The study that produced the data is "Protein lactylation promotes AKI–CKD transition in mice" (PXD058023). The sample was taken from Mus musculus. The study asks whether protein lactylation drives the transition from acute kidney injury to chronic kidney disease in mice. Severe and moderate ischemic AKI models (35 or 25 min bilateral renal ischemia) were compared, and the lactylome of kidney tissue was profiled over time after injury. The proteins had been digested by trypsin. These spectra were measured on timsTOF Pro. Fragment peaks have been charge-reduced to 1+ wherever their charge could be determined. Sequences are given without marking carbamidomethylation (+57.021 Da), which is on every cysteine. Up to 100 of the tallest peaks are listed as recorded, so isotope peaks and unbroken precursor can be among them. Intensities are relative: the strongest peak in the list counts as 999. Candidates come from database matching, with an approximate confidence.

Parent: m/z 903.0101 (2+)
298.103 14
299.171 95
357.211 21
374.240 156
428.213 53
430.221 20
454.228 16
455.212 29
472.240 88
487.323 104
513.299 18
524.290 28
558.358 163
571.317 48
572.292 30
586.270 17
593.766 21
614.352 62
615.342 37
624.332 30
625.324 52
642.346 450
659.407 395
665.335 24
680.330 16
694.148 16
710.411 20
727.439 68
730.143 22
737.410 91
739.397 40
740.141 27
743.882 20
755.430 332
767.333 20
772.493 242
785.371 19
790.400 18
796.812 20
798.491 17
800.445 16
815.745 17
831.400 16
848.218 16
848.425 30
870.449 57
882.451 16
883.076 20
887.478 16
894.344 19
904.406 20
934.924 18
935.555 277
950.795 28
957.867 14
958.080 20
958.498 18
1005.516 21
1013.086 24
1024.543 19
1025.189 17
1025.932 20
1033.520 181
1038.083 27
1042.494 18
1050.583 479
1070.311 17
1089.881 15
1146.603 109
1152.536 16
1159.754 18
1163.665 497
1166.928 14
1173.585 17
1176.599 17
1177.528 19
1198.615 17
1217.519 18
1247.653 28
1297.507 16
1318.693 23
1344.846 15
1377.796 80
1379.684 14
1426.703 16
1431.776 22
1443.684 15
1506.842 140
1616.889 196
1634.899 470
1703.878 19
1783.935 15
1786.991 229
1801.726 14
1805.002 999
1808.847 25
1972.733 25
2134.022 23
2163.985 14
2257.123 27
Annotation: 374.240 y3, 487.323 y4, 558.358 y5, 659.407 y6, 772.493 y7, 935.555 y8, 1050.583 y9, 1163.665 y10, 1377.796 y11, 1506.842 y12, 1634.899 y13, 299.171 b3, 428.213 b4, 642.346 b5, 755.430 b6, 870.449 b7, 1033.520 b8, 1146.603 b9, 1247.653 b10, 624.332 b10 2+, 1318.693 b11, 1431.776 b12, 357.211 y3-NH3, 1616.889 y13-H2O, 625.324 b5-NH3, 614.352 a5, 727.439 a6, 1805.002 parent, 454.228 internal QEK[hydroxyisobutyryl]-H2O, 472.240 internal QEK[hydroxyisobutyryl], 572.292 internal EK[hydroxyisobutyryl]LD
Proposed peptide: GIQEK[hydroxyisobutyryl]LDYITALNIK
Conf.: 0.90
Chemical formula: C82H137N19O26
Theoretical neutral mass: 1803.9982 Da
Mass error: +4.1 ppm
Matched intensity: 78%
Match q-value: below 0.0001
Protein: Amino acid transporter heavy chain SLC3A1 (Slc3a1, Q91WV7)
Residues: 143-157
Neutral mass: 1804.006 Da